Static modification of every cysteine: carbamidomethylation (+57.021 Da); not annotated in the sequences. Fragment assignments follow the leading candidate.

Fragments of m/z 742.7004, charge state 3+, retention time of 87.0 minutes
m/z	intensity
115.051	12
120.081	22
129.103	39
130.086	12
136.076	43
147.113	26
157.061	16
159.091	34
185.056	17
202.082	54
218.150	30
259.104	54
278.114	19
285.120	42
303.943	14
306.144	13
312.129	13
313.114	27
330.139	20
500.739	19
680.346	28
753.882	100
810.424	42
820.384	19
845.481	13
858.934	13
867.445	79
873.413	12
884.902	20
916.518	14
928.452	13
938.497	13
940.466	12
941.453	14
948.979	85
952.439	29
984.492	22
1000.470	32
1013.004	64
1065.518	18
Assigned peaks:
753.882  y13++
948.979  y16++
867.445  y15++
1013.004  y18++
259.104  b3+
202.082  b2+
136.076  Y immonium
810.424  y14++
129.103  y1-H2O+
218.150  y2+
680.346  y12++
313.114  b4-NH3+
147.113  y1+
120.081  F immonium
984.492  y17++
330.139  b4+
278.114  int YN
185.056  b2-NH3+
312.129  b4-H2O+
858.934  y15-NH3++
940.466  y16-NH3++
130.086  y1-NH3+
First choice: SNGAYNIFANDRESIENLAK
Confidence: strong
Other contenders: nothing close
Mods: none | Chemical formula: C95H148N28O34 | Calculated monoisotopic mass: 2225.0713 Da | Mass error: +3.6 ppm | Intensity explained: 70% | From protein: Nidogen-1 (Nid1, P10493) | Protein positions: 232-251 | Taxon: Mus musculus | Neutral mass: 2225.079 Da

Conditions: The sample was prepared from Mus musculus. Sample details: genotype: wild type; health: healthy. The enzyme used for digestion was trypsin. Spectra were acquired by HCD fragmentation; the instrument was Q Exactive HF-X.